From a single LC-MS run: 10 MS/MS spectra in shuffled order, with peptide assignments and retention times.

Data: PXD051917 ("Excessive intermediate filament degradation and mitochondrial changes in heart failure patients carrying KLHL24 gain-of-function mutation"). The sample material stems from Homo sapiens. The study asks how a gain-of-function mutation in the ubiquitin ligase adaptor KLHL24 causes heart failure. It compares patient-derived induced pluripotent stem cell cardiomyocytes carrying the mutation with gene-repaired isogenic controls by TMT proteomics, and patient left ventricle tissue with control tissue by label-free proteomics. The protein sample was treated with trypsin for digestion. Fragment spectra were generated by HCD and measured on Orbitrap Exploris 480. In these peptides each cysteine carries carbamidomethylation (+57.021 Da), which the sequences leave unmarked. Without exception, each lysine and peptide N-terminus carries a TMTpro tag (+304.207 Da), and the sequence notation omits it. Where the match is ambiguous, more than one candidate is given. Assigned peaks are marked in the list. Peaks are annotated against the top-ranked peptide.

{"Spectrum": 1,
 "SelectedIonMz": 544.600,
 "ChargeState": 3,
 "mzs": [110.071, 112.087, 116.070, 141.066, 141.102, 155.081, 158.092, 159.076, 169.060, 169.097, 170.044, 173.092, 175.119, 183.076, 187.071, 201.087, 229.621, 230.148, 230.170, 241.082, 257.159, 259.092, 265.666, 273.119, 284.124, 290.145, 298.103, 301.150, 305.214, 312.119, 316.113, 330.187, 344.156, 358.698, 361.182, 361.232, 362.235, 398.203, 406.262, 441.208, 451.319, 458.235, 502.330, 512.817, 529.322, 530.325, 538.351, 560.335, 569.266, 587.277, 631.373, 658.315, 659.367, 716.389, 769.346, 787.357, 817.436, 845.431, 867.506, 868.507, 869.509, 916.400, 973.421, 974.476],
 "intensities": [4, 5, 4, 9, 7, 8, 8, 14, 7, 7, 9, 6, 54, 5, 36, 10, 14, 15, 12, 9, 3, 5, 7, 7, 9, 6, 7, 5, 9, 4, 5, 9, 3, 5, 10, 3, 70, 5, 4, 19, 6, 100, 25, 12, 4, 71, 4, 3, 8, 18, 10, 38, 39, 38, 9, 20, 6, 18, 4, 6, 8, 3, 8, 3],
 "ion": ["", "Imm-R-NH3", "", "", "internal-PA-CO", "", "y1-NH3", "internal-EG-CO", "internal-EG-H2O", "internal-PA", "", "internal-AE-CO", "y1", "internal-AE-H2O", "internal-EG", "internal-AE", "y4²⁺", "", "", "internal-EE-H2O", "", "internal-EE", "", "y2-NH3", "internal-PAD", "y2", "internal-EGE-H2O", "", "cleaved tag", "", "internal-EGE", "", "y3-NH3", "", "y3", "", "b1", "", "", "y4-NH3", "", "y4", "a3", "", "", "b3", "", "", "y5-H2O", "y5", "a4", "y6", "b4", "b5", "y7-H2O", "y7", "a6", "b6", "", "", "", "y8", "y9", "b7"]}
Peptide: GPAEGEEAEPADR
Certainty: 99%
Elution time: 49.7 minutes

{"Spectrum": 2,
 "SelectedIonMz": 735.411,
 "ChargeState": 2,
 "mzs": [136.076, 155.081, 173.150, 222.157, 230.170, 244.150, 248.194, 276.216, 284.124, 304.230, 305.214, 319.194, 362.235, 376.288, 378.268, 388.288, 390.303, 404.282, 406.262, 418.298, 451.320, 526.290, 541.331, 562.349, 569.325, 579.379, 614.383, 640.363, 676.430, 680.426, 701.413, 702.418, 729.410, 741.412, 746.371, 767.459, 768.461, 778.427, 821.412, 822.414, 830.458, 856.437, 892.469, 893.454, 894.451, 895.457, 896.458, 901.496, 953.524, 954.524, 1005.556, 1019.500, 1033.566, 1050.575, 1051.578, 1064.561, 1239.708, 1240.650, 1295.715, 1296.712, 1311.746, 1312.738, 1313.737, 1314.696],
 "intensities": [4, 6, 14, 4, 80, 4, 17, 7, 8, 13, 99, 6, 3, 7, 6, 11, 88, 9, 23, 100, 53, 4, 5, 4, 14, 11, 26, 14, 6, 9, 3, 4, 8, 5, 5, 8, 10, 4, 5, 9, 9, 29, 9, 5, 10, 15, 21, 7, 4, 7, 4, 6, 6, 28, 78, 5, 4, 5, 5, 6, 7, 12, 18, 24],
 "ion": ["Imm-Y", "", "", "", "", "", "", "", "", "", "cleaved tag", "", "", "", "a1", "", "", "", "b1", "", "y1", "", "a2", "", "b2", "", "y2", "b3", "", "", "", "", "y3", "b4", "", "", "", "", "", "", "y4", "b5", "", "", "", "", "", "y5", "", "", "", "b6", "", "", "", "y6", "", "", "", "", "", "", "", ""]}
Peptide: TYATDYK
Certainty: 99%
Elution time: 69.8 minutes

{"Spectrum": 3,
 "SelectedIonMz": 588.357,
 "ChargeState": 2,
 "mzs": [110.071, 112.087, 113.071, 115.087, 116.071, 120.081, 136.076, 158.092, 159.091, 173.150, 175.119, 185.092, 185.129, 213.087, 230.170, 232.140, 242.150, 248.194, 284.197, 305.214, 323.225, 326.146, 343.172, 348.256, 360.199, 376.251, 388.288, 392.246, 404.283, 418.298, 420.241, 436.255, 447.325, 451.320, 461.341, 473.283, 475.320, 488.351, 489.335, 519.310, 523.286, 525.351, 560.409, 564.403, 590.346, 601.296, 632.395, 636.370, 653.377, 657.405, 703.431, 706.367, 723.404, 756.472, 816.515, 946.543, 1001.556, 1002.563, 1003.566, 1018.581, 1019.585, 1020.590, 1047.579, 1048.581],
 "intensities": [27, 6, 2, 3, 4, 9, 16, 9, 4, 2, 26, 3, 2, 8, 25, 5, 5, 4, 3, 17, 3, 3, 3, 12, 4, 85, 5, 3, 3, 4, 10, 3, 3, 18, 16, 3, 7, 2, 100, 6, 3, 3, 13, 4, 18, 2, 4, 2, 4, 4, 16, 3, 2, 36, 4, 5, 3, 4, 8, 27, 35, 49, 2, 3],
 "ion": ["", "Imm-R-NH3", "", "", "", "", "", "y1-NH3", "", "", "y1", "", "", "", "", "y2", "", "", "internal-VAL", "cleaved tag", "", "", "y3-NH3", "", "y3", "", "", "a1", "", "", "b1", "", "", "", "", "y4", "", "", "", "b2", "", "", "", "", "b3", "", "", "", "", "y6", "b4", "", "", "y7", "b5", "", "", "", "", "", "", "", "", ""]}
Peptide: DVALLQGR
Certainty: 99%
Elution time: 80.6 minutes

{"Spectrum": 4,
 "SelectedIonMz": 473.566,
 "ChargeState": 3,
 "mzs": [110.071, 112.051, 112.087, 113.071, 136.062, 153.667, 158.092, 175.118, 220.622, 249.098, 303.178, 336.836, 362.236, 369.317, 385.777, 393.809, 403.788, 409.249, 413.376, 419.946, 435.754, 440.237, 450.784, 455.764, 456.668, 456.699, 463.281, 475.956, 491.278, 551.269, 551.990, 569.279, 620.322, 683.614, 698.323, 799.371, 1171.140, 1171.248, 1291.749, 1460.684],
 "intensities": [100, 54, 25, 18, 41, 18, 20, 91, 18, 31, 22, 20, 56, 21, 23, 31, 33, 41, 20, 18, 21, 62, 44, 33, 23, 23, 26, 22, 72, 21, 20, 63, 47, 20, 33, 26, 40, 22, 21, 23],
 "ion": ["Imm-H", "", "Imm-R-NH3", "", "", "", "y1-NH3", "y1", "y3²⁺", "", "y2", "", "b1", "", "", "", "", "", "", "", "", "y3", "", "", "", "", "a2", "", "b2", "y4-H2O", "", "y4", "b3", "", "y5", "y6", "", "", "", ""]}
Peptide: GEETEEHQR
Certainty: 99%
Elution time: 28.3 minutes

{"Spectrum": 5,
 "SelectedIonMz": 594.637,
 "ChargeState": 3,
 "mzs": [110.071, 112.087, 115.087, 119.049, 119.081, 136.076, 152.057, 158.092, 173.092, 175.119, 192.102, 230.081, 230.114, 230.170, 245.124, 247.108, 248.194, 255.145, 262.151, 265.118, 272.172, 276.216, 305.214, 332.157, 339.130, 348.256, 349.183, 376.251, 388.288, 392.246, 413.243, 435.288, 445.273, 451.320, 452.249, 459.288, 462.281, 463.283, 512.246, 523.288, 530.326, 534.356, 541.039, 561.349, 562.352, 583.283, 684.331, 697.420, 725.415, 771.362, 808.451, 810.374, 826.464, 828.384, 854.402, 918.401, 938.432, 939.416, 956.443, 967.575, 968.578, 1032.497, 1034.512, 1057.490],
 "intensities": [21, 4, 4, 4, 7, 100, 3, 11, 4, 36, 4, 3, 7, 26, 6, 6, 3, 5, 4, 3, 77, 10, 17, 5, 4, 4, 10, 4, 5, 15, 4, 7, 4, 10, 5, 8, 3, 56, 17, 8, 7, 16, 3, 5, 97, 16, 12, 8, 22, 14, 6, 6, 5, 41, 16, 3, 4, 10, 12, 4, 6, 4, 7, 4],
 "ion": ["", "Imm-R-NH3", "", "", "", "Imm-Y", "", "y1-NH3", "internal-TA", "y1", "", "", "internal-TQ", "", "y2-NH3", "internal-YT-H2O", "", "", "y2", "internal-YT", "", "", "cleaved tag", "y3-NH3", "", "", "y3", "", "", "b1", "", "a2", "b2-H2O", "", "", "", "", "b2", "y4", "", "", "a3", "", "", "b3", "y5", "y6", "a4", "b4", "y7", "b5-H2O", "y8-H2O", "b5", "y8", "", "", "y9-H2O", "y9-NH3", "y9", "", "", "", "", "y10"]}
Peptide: SAVYTQGSTAYSSR
Certainty: 99%
Elution time: 61.2 minutes

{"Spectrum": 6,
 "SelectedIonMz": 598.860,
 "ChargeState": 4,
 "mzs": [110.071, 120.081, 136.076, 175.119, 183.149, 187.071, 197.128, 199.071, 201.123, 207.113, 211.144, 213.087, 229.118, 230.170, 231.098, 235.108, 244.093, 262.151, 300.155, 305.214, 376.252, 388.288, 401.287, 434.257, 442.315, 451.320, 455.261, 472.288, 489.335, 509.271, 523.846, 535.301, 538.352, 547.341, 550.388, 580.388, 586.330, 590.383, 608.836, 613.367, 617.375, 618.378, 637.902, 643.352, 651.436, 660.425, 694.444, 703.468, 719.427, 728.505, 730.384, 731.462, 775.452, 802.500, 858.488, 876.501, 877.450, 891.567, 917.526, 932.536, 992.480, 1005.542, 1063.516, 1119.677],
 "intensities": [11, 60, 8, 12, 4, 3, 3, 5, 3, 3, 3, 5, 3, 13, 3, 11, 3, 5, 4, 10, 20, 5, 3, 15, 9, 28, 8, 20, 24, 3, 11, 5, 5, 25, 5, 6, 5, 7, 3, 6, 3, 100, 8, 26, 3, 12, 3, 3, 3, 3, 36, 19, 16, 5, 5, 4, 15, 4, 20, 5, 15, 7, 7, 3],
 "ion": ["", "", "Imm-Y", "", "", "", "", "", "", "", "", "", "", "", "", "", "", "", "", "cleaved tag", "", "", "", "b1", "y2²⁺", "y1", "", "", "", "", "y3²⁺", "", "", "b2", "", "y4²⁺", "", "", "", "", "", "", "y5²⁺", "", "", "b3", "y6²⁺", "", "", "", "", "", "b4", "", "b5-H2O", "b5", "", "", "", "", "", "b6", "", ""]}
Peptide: ELLDTELDLYKK
Certainty: 99%
Probably mixed in: ALEIADFSGNPLSR (3+, m/z 598.66): y1 175.119, y2 262.151, y4 472.288, b2 489.335, y5 586.330, b3 618.378, y6 643.352, y7 730.384, b4 731.462, b5 802.500, y8 877.450, b6 917.526, y9 992.480, y10 1063.516
Elution time: 110.9 minutes

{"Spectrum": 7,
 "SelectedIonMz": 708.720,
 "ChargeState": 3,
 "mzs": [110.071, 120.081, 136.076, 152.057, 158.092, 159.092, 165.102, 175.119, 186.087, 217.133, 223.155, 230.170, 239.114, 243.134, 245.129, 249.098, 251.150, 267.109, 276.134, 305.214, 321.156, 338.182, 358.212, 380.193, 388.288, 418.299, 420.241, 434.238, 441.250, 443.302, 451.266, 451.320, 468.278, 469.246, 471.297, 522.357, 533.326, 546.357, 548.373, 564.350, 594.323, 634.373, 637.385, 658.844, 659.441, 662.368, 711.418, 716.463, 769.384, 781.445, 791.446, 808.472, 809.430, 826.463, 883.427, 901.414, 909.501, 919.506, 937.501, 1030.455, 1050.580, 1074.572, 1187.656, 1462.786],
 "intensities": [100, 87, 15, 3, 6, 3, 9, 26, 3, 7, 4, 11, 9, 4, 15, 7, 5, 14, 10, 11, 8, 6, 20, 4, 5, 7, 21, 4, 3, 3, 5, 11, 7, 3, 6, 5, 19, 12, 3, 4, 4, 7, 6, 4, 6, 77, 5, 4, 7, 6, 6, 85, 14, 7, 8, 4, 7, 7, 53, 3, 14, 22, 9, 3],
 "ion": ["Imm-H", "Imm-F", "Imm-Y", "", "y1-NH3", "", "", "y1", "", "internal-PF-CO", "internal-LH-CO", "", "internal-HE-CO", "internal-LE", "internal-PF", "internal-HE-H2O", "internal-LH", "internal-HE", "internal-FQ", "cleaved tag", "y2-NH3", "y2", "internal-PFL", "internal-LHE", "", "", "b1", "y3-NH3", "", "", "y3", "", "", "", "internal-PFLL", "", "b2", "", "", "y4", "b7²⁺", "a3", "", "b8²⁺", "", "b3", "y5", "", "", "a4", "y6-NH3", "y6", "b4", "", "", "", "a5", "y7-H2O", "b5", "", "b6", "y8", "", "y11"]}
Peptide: DLEFQLHEPFLLYR
Certainty: 99%
Elution time: 120.0 minutes

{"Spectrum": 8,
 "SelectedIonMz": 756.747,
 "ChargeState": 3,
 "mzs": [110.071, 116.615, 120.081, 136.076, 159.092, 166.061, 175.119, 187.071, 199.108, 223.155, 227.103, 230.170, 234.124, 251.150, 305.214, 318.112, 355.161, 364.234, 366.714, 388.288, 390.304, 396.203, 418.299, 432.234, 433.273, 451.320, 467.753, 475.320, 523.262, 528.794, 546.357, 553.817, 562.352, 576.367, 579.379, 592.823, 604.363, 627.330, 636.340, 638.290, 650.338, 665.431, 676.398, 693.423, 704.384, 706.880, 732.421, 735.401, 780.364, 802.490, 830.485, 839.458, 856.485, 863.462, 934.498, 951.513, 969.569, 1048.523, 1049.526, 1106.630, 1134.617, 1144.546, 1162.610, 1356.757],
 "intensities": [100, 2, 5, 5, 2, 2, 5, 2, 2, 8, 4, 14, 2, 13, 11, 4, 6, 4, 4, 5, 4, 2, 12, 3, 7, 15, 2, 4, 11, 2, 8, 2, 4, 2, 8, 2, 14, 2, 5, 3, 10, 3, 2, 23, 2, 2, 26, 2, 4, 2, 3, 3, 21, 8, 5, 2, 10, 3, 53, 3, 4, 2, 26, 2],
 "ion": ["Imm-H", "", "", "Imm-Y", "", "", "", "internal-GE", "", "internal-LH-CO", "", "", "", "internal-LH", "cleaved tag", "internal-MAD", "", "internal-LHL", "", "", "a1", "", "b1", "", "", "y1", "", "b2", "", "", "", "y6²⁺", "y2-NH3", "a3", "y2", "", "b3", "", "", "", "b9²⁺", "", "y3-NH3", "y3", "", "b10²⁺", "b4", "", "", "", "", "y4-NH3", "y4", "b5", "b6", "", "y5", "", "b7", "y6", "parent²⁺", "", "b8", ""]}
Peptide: LGEQMADLHLYNQK
Certainty: 99%
Elution time: 98.2 minutes

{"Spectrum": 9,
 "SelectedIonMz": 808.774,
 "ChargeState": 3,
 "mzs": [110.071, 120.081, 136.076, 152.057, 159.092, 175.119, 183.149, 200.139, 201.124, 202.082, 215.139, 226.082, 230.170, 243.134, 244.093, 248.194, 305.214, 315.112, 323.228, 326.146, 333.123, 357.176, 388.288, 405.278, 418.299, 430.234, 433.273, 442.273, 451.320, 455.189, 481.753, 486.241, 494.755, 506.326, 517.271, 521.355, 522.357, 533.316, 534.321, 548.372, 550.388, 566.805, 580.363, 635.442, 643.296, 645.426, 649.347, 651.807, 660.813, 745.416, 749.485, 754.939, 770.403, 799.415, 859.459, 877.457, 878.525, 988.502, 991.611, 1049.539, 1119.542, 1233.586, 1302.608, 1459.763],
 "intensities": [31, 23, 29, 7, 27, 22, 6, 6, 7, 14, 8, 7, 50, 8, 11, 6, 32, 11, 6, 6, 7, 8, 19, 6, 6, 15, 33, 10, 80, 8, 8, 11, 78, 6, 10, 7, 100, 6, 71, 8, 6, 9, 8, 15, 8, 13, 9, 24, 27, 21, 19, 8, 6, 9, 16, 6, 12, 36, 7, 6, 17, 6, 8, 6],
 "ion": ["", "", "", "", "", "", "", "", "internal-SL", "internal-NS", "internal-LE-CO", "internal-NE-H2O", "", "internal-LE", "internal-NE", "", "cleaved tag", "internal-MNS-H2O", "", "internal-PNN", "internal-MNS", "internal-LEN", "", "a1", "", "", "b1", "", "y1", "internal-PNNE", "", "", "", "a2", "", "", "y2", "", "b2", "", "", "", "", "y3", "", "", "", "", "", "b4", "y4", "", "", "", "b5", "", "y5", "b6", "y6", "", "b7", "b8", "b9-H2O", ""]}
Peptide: QTPNNEMNSLLENIAK
Certainty: 99%
Elution time: 115.4 minutes

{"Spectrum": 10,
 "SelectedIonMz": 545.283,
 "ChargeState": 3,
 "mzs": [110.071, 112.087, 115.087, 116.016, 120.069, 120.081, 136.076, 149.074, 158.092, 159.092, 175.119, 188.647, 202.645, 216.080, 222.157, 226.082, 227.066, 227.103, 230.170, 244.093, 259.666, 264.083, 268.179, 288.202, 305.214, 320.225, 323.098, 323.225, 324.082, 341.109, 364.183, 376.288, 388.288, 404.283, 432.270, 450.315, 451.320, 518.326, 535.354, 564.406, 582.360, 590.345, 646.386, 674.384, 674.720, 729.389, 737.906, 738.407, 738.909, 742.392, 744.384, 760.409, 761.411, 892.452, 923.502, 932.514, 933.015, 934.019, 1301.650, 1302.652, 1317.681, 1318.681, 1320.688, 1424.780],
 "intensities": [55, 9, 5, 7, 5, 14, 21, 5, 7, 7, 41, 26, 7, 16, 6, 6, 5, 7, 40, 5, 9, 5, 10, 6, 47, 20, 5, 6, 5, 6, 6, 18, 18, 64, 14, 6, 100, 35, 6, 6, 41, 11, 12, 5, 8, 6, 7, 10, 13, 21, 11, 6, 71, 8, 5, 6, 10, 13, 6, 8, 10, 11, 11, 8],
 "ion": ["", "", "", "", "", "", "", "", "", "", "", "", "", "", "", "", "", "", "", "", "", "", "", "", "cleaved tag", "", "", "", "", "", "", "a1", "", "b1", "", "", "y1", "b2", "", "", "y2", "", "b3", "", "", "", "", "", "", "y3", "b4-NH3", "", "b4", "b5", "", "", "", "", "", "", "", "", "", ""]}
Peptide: VNQDMCMK
Certainty: 99%
Elution time: 75.9 minutes